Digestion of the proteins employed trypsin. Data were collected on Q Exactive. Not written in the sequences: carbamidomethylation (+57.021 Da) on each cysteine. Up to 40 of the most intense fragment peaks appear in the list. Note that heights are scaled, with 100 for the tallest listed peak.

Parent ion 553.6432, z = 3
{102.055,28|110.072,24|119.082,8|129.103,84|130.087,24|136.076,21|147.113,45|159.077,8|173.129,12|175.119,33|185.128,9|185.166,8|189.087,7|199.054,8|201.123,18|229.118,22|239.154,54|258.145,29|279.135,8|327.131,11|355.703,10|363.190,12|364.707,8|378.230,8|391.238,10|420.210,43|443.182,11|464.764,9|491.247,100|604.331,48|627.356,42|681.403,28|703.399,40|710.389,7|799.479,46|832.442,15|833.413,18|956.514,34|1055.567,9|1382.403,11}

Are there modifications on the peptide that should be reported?
No.

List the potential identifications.
IRKNDTVEVIAGSEK (99%)

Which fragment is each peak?
102.06  immonium E
129.10  y1-H2O
130.09  y1-NH3
147.11  y1
173.13  internal TV-CO
185.13  internal IA
201.12  internal TV
229.12  internal VE
258.15  y2-H2O
355.70  b6-H2O(2+)
363.19  y3
364.71  b6(2+)
420.21  y4
491.25  y5
604.33  y6
627.36  b5
703.40  y7
710.39  b6-H2O
832.44  y8
956.51  b8

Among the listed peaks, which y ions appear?
y1, y3, y4, y5, y6, y7 and y8.

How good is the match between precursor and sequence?
A theoretical m/z of 553.6406 puts the error at +4.7 ppm.

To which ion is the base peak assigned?
The signal at m/z 491.247 is annotated y5: the last 5 residues (AGSEK), charge 1+.

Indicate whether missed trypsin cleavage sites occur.
Missed after R2 and K3; count 2.